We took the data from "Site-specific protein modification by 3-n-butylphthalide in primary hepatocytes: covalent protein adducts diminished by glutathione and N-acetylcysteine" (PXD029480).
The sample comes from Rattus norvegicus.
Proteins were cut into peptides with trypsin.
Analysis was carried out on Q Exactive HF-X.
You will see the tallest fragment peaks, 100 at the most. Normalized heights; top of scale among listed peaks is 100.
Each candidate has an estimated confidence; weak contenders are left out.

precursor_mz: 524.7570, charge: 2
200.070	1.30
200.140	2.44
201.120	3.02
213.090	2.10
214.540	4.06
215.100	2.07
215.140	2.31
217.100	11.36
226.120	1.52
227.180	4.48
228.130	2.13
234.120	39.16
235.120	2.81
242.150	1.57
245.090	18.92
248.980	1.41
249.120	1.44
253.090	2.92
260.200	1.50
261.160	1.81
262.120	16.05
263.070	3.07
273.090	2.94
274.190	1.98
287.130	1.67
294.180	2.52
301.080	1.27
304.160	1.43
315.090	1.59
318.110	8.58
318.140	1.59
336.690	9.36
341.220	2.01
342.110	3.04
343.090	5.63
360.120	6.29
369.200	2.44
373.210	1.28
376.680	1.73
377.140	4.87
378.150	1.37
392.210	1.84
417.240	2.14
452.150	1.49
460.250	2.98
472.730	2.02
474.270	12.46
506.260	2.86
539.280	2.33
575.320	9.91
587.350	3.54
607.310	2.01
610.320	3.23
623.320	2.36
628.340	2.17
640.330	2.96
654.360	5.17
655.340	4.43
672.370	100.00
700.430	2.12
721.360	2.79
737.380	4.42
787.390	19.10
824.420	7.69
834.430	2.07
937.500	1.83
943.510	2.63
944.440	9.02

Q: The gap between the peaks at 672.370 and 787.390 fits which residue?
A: The step is 115.020; aspartate (D) has residue mass 115.027 and matches it.

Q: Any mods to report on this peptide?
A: No, there is none to report.

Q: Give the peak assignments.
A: 304.160 y2 +ER; 417.240 y3 +L; 474.270 y4 +G; 575.320 y5 +T; 672.370 y6 +P; 336.690 y6++; 787.390 y7 +D; 262.120 b2 +NF; 377.140 b3 +D; 287.130 y2-NH3; 654.360 y6-H2O; 655.340 y6-NH3; 245.090 b2-NH3; 360.120 b3-NH3; 234.120 a2; 213.090 int(DP)

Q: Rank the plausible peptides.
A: {"NFDPTGLER": "near certain, 99%"}

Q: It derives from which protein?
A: ATPase family AAA domain-containing protein 3A (Atad3a, Q3KRE0), residues 48 to 56.

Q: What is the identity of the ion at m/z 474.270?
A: mz=474.270; ion=y4; description=the last 4 residues (GLER), charge 1+